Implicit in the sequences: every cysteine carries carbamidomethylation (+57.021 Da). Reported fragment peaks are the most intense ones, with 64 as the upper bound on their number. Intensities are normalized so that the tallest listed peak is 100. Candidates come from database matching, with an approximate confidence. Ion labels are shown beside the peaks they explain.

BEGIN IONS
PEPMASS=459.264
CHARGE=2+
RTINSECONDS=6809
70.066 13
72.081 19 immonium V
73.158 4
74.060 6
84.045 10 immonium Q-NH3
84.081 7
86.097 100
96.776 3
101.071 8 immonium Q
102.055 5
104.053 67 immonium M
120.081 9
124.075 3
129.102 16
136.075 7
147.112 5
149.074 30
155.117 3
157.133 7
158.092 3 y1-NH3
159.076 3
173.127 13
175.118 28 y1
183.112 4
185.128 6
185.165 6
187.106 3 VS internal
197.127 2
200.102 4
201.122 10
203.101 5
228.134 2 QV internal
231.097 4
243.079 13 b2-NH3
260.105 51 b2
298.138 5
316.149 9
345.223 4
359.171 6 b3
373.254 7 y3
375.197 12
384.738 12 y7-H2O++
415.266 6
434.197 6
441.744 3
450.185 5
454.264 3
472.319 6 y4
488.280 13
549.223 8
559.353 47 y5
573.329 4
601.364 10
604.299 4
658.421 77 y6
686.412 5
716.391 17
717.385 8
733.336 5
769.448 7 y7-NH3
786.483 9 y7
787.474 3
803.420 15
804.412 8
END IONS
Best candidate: MQVSVVVR (99%)
Molecular formula: C39H72N12O11S | Matched intensity: 47% | Observed mass: 916.513 Da | Residues the ladder does not order: none

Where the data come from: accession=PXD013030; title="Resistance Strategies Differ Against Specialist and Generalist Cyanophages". Experimental condition: organism: Synechococcus; treatment: cyanophage infection. Protein digestion was performed with trypsin. Fragmentation by HCD; spectra measured on Q Exactive.